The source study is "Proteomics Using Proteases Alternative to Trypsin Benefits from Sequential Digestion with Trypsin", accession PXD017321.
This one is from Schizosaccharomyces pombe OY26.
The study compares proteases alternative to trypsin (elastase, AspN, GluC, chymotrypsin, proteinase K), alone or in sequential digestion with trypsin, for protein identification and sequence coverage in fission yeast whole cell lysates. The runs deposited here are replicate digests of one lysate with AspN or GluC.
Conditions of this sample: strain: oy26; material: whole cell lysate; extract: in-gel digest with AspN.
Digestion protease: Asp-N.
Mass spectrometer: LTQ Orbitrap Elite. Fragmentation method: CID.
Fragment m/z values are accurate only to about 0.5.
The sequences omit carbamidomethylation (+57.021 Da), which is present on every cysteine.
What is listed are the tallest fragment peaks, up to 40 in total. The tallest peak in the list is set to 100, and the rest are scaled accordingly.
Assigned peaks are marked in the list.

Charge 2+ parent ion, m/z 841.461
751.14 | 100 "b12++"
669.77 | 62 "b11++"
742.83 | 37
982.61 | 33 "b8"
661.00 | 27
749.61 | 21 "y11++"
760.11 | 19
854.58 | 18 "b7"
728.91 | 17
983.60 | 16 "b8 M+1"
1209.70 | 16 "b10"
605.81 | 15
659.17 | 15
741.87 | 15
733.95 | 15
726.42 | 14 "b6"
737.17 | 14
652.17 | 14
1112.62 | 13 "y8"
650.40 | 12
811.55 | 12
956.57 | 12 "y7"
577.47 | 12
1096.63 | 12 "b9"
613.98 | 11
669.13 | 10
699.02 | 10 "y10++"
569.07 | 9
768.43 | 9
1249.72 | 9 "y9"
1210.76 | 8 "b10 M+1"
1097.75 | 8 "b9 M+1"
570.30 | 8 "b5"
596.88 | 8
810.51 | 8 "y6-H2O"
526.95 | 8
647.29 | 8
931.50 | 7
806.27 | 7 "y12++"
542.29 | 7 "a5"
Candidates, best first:
  AITFHRKKNLQYY: 0.99
Modified residues: none
Chemical formula: C79H120N22O19
Intensity explained: 57%
Protein match: GTP-binding nuclear protein spi1 (spi1, P28748)
Taxon: Schizosaccharomyces pombe
Observed mass: 1680.907 Da
Peptide ends: one end was not made by the enzyme